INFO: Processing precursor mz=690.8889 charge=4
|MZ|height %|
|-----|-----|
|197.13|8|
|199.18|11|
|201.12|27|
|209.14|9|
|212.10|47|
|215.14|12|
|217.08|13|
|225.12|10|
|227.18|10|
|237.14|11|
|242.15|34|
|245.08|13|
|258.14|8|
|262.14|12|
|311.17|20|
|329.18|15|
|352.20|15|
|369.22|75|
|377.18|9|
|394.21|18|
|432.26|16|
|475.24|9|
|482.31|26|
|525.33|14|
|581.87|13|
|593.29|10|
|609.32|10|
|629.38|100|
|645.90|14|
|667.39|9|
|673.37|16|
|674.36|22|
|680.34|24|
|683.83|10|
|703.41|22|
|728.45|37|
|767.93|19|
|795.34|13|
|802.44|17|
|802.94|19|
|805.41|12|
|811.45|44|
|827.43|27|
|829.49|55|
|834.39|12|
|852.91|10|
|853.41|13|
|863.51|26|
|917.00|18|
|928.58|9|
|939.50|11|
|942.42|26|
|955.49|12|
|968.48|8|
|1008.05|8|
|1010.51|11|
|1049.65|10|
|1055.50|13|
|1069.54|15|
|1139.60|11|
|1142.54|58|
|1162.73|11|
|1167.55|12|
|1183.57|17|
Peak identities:
199.18	internal LI-CO
201.12	internal VT
212.10	internal PN
217.08	internal ES
227.18	internal LI
242.15	internal IQ
245.08	internal DE
311.17	internal PNV
352.20	y3-NH3
369.22	y3
482.31	y4
525.33	b9++
581.87	b10++
629.38	y5
645.90	b11++
703.41	b12++
728.45	y6
767.93	b13++
802.44	b14-H2O++
802.94	b14-NH3++
811.45	b14++
829.49	y7
917.00	b16++
1008.05	b18-H2O++
1049.65	b9
1162.73	b10
Candidate sequences:
* KVEVRPQVLIQDESPNVTVFIPPR (99%)
Modified residues: none
Molecular formula: C125H206N34O36
Theoretical neutral mass: 2759.5334 Da
Error: -2.5 ppm
Matched intensity: 56%
Bonds covered: 12 of 23
Observed mass: 2759.526 Da

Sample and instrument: Proteolysis was carried out with trypsin. For these measurements the instrument was Orbitrap Exploris 240 and fragmentation was done by HCD.